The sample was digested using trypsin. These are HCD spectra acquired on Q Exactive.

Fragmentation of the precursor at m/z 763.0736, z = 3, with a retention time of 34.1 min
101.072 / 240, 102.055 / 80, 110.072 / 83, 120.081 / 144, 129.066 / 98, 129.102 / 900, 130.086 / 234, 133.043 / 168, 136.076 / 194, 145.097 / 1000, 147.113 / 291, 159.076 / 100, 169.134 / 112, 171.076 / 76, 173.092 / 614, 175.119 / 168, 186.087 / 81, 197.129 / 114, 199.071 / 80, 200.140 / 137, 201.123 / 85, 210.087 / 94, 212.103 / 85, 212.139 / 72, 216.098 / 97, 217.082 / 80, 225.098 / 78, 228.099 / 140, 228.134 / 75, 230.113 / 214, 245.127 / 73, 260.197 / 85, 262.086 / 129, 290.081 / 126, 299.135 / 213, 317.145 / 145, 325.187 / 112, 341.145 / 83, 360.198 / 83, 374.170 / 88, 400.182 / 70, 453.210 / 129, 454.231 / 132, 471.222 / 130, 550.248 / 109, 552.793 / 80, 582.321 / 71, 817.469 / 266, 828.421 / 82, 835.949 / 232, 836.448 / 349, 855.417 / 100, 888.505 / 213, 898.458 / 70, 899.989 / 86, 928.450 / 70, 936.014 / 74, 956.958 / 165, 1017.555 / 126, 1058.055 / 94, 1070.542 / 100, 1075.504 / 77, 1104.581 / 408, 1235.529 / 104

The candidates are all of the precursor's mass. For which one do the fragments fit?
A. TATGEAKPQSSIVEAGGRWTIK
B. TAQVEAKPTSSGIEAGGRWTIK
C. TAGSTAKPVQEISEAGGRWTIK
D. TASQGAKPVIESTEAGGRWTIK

TAGSTAKPVQEISEAGGRWTIK, choice C.

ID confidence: 99%
Peak assignments: 101.072: immonium Q; 102.055: immonium E; 129.066: AG internal; 129.102: y1-H2O; 130.086: y1-NH3; 145.097: a2; 147.113: y1; 169.134: PV-CO internal; 173.092: b2; 186.087: AGG internal; 197.129: PV internal; 199.071: SE-H2O internal; 200.140: AK internal; 201.123: IS internal; 212.103: b3-H2O; 216.098: AGS internal; 217.082: SE internal; 228.134: VQ internal; 230.113: b3; 260.197: y2; 299.135: b4-H2O; 317.145: b4; 325.187: PVQ internal; 400.182: b5-H2O; 454.231: PVQE internal; 471.222: b6-H2O; 552.793: y10(2+); 817.469: y7; 835.949: y15(2+); 836.448: y15(2+) M+1; 888.505: y8; 899.989: y16(2+); 1017.555: y9; 1058.055: y20(2+); 1070.542: b11; 1104.581: y10